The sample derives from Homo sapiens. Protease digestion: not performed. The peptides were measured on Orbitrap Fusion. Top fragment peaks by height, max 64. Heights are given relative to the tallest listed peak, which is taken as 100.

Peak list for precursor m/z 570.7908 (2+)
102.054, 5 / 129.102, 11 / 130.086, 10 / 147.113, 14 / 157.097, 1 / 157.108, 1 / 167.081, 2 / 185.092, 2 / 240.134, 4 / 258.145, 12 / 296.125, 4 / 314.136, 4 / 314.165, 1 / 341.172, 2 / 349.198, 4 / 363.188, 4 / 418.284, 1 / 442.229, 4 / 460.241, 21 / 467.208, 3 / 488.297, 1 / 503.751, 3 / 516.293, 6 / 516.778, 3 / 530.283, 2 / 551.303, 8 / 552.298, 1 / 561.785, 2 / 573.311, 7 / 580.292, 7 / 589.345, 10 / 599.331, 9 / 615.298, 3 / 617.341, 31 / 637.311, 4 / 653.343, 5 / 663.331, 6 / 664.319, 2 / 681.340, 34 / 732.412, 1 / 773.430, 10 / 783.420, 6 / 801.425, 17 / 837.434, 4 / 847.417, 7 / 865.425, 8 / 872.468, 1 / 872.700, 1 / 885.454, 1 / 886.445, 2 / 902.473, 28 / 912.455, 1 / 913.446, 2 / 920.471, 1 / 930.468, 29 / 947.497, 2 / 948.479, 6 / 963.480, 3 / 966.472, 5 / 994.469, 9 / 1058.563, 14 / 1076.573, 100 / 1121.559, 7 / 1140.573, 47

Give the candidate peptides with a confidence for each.
RM[Oxidation]YLTPSEK
Probability: 0.99

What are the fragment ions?
102.054 is immonium E | 129.102 is y1-H2O | 130.086 is y1-NH3 | 147.113 is y1 | 258.145 is y2-H2O | 296.125 is internal-PSE-H2O | 314.136 is internal-PSE | 341.172 is b5²⁺ | 363.188 is y3 | 442.229 is y4-H2O | 460.241 is y4 | 467.208 is b3 | 516.293 is b4-CH4SO | 552.298 is a4 | 561.785 is precursor-H2O²⁺ | 580.292 is b4 | 617.341 is b5-CH4SO | 653.343 is a5 | 663.331 is b5-H2O | 664.319 is b5-NH3 | 681.340 is b5 | 801.425 is b7-CH4SO | 837.434 is y7 | 847.417 is b7-H2O | 865.425 is b7 | 920.471 is y8-CH4SO | 930.468 is b8-CH4SO | 966.472 is a8 | 994.469 is b8 | 1140.573 is precursor